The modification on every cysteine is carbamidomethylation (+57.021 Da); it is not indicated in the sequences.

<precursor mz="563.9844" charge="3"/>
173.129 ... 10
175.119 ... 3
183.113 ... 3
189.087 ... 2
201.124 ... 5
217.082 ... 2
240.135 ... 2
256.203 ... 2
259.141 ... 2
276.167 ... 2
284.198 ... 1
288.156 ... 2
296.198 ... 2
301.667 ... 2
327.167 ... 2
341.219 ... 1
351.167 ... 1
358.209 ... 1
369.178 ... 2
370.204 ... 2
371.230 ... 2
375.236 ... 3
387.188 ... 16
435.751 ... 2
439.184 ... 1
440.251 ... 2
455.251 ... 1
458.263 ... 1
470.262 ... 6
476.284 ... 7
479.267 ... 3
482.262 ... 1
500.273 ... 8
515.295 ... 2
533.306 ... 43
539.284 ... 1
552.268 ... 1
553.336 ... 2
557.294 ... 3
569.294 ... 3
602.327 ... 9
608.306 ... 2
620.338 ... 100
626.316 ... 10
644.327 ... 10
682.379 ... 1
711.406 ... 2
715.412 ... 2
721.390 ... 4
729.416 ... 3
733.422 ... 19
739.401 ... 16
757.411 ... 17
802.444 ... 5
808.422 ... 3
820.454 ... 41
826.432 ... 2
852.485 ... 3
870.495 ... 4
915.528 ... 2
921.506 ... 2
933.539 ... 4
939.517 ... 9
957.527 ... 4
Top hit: SEK(ac)IGSLLSISGTVTR - 90%
Molecular formula: C72H128N20O26
Explained intensity: 92%
Bonds covered: 14 of 15
Protein match: DNA replication licensing factor MCM6 (MCM6, P53091)
Residues: 281-296
Neutral mass: 1688.931 Da
Peak identities:
173.129 ... 10 [int SL-CO]
175.119 ... 3 [y1]
183.113 ... 3 [int SL-H2O]
189.087 ... 2 [a2]
201.124 ... 5 [int SL]
217.082 ... 2 [b2]
240.135 ... 2 [unknown]
256.203 ... 2 [int K(ac)I-CO]
259.141 ... 2 [y2-NH3]
276.167 ... 2 [y2]
284.198 ... 1 [int K(ac)I]
288.156 ... 2 [int SIS]
296.198 ... 2 [unknown]
301.667 ... 2 [y6-H2O²⁺]
327.167 ... 2 [unknown]
341.219 ... 1 [int K(ac)IG]
351.167 ... 1 [unknown]
358.209 ... 1 [y3-NH3]
369.178 ... 2 [b3-H2O]
370.204 ... 2 [b7-H2O²⁺]
371.230 ... 2 [int IGSL]
375.236 ... 3 [y3]
387.188 ... 16 [b3]
435.751 ... 2 [b8²⁺]
439.184 ... 1 [unknown]
440.251 ... 2 [unknown]
455.251 ... 1 [unknown]
458.263 ... 1 [unknown]
470.262 ... 6 [b9-H2O²⁺]
476.284 ... 7 [y4]
479.267 ... 3 [b9²⁺]
482.262 ... 1 [b4-H2O]
500.273 ... 8 [b4]
515.295 ... 2 [y5-H2O]
533.306 ... 43 [y5]
539.284 ... 1 [b5-H2O]
552.268 ... 1 [unknown]
553.336 ... 2 [unknown]
557.294 ... 3 [b5]
569.294 ... 3 [unknown]
602.327 ... 9 [y6-H2O]
608.306 ... 2 [unknown]
620.338 ... 100 [y6]
626.316 ... 10 [b6-H2O]
644.327 ... 10 [b6]
682.379 ... 1 [unknown]
711.406 ... 2 [unknown]
715.412 ... 2 [y7-H2O]
721.390 ... 4 [unknown]
729.416 ... 3 [a7]
733.422 ... 19 [y7]
739.401 ... 16 [b7-H2O]
757.411 ... 17 [b7]
802.444 ... 5 [y8-H2O]
808.422 ... 3 [unknown]
820.454 ... 41 [y8]
826.432 ... 2 [unknown]
852.485 ... 3 [b8-H2O]
870.495 ... 4 [b8]
915.528 ... 2 [y9-H2O]
921.506 ... 2 [unknown]
933.539 ... 4 [y9]
939.517 ... 9 [b9-H2O]
957.527 ... 4 [b9]

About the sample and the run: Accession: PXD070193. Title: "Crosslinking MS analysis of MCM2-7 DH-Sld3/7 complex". Organism of origin: Saccharomyces cerevisiae. Conditions of this sample: run type: fraction series; material: purified MCM2-7 double hexamer-Sld3/Sld7 protein complex; treatment: BS3 crosslinking; dose: 5 mM BS3; extract: tryptic peptides, size exclusion enriched crosslinked peptides; fraction: SEC fraction 10. Protein digestion was performed with trypsin. The mass spectrometer was Orbitrap Fusion Lumos.